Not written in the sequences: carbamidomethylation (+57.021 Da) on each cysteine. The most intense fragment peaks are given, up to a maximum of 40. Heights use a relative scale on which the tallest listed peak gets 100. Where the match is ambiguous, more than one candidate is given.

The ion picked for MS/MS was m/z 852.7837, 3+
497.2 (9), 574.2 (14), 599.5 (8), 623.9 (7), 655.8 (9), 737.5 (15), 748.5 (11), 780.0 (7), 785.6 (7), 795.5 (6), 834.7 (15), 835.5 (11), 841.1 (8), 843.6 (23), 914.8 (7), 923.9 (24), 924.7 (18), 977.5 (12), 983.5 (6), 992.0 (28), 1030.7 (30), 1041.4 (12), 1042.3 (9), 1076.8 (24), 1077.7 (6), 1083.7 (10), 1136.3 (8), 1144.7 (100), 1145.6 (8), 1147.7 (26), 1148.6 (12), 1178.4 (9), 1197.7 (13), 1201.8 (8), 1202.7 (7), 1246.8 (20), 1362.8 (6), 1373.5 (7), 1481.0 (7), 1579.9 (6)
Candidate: SNSDAVK[Label:13C(6)15N(2)]PYINIVAVNDK[Label:13C(6)15N(2)]DLDNK[Label:13C(6)15N(2)], 99%
Mods: a heavy SILAC label on K7, a heavy SILAC label on K18 and a heavy SILAC label on K23; Error: -0.0 ppm; Backbone bonds with an ion: 13 of 22; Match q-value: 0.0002; From protein: Lipoprotein (NWMN_0428, A0A0H3K722); Order not fixed by the main ion series: S1-N2, S3-V6, P8-I10, N16-D17, K18-D19, L20-D21
Peak identities:
- 497.2: y4
- 574.2: b6 or y10++
- 599.5: b11++
- 623.9: y11++
- 655.8: b12++ or y17-H2O+++
- 737.5: y13++
- 748.5: y6
- 923.9: y16++
- 977.5: y8
- 992.0: y17++
- 1030.7: b19++
- 1083.7: b10
- 1144.7: b21++
- 1147.7: y10
- 1148.6: y10 isotope
- 1178.4: y21++
- 1197.7: b11
- 1201.8: b22++
- 1246.8: y11
- 1481.0: b14
- 1579.9: b15

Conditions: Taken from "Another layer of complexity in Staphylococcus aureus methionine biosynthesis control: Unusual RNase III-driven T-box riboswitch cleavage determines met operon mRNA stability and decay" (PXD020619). The analysed material came from Staphylococcus aureus subsp. aureus str. Newman. The sample: strain: Newman; material: cells; medium: chemically defined medium without methionine; treatment: methionine addition after methionine deprivation; dose: 10 mM methionine. The enzyme used for digestion was trypsin. The fragment scans are low resolution (about ±0.5 m/z).